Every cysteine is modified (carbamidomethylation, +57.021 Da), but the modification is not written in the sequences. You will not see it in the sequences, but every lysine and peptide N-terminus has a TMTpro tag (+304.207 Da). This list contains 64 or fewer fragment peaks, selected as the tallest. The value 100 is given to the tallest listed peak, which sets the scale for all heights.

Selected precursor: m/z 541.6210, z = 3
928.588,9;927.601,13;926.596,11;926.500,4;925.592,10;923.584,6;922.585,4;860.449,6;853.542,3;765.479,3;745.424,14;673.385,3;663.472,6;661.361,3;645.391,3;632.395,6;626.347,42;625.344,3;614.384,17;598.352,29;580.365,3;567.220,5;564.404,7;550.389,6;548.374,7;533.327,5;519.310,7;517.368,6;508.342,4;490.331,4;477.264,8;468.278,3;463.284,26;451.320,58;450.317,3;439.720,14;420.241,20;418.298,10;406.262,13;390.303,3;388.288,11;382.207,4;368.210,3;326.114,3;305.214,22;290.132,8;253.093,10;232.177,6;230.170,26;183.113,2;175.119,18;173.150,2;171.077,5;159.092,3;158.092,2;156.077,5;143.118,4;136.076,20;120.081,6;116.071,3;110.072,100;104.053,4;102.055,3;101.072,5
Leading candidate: TGYHN[+0.9840]MYK
P(correct): 99%
Modifications: deamidation on N5
Chemical formula: C61[13C]14H113N13[15N]4O20S
Calculated mass: 1621.8420 Da
Precursor mass error: -0.5 ppm
Matched intensity: 56%
Cleavages seen: 7 of 7
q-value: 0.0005
Observed mass: 1621.841 Da
Residues the ladder does not order: none
Peak labels:
110.072 imm H
451.320 y1
626.347 b3
598.352 a3
463.284 b2
305.214 intact tag
136.076 imm Y
614.384 y2
745.424 y3
439.720 b5++
406.262 b1
253.093 internal HN[+0.9840]
860.449 y4
382.207 b4++
104.053 imm M

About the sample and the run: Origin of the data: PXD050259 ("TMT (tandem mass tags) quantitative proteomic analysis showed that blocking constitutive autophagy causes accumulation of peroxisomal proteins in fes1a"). Sample organism: Arabidopsis thaliana. Sample conditions: material: seedlings; medium: MS solid medium. Protease for the digest: trypsin. Instrument: Q Exactive HF; fragmentation: HCD.